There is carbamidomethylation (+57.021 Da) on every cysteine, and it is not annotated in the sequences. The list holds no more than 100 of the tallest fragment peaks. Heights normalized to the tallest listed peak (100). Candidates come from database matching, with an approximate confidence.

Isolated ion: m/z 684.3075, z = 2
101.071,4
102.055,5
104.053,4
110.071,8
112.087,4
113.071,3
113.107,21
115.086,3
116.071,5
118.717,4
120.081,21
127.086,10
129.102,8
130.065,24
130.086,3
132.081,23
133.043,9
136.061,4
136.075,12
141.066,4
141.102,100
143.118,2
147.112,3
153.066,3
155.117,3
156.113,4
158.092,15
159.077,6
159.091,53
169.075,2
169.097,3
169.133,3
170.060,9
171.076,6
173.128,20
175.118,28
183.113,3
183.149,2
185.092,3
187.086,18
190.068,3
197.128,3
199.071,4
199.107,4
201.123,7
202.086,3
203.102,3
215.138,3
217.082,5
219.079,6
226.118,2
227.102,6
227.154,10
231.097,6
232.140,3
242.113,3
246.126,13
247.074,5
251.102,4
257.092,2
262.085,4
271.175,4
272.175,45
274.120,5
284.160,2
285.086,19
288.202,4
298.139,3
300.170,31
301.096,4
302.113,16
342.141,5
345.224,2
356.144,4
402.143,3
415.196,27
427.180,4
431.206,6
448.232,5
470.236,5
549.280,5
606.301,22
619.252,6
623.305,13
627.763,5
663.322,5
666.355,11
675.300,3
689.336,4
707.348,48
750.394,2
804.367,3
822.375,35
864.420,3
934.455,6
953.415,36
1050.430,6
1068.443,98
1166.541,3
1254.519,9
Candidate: IWDMDTGTCIR [99%]
Mods: only the fixed ones | Elemental formula: C57H90N16O19S2 | Theoretical neutral mass: 1366.6010 Da | Precursor mass error: -0.4 ppm | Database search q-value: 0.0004 | Protein: U5 small nuclear ribonucleoprotein 40 kDa protein (Bm3208, A0A0K0J9A6) | Species: Brugia malayi
Annotation:
Imm-M	104.053
Imm-R-NH3	112.087
Imm-C(cam)	133.043
int. TG-H2O	141.066
y1-NH3	158.092
int. TG	159.077
Imm-W	159.091
y1	175.118
int. DT-H2O	199.071
int. DT	217.082
int. DM-CO	219.079
int. CI-CO	246.126
int. DM	247.074
int. TC	262.085
y2-NH3	271.175
a2	272.175
int. CI	274.120
y2	288.202
b2	300.170
int. WD	302.113
b3	415.196
y3-NH3	431.206
y3	448.232
y4	549.280
y5	606.301
y10-NH3²⁺	619.252
y10²⁺	627.763
precursor-H2O²⁺	675.300
y6-H2O	689.336
y6	707.348
y7-H2O	804.367
y7	822.375
y8	953.415
y9-H2O	1050.430
y9	1068.443
y10	1254.519

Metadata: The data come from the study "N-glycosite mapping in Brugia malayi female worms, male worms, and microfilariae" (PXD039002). Sample origin: Brugia malayi. The peptides come from proteins digested with trypsin. The peptide ions were fragmented by HCD; the mass spectrometer was Q Exactive.